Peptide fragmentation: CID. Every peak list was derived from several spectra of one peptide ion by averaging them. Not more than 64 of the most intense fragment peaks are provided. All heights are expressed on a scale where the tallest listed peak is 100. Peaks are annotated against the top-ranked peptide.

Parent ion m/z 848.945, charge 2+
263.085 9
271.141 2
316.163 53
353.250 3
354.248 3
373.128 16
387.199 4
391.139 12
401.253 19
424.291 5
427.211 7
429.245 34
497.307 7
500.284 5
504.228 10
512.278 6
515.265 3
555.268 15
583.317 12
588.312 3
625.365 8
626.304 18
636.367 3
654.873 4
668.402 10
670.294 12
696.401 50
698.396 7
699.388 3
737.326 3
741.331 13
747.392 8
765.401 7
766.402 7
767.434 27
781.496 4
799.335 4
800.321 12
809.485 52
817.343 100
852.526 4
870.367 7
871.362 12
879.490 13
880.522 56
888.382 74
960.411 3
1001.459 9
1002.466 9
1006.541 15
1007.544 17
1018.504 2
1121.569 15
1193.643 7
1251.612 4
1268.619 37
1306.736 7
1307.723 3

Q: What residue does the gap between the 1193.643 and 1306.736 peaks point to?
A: With a residue mass of 113.084, leucine or isoleucine (L/I) matches the gap of 113.093.

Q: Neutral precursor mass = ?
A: 1695.875 Da, calculated as (m/z − 1.00728) × 2.

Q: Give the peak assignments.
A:
| m/z | ion |
|---|---|
| 263.09 | y2 |
| 316.16 | b3 |
| 373.13 | y3-H2O |
| 391.14 | y3 |
| 401.25 | a4 |
| 427.21 | int PSEL |
| 429.25 | b4 |
| 504.23 | y4 |
| 555.27 | int PSELQ |
| 583.32 | b6 |
| 668.40 | a7 |
| 670.29 | int PSELQD |
| 696.40 | b7 |
| 781.50 | a8 |
| 799.34 | y7-H2O |
| 800.32 | y7-NH3 |
| 809.49 | b8 |
| 817.34 | y7 |
| 852.53 | a9 |
| 870.37 | y8-H2O |
| 871.36 | y8-NH3 |
| 880.52 | b9 |
| 888.38 | y8 |
| 1001.46 | y9 |
| 1002.47 | y9 13C |
| 1193.64 | b12 |
| 1251.61 | y12-NH3 |
| 1268.62 | y12 |
| 1306.74 | b13 |
| 1307.72 | b13 13C |

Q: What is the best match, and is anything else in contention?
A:
- MLAIPGLIAPSELQDE (prob. 0.99)